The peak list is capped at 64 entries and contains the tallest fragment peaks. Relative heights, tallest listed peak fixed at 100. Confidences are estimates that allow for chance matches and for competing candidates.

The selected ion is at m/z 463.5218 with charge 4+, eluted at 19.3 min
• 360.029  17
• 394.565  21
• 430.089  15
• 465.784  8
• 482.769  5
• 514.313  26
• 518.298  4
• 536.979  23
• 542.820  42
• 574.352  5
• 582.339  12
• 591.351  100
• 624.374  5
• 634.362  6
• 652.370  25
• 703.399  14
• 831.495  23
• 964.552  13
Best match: ELGEKIPGPVKEKVEAK - 99%
Mods: none
Elemental formula: C83H143N21O26
Monoisotopic mass: 1850.0513 Da
Precursor mass error: +3.7 ppm
Bonds covered: 8 of 16
Residues whose order the peaks leave open: E1-L2, G3-I6, K13-K17
Peak assignments:
394.565,y11^3+
465.784,y8^2+
514.313,y9^2+
536.979,y15^3+
542.820,y10^2+
574.352,y5
582.339,y11-H2O^2+
591.351,y11^2+
652.370,b6-H2O
703.399,y6
831.495,y7

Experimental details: The sample was obtained from Arabidopsis thaliana. Recorded for this sample: material: rosette leaf, StrepTactin affinity eluate. Digestion enzyme: trypsin. Measured on Q Exactive.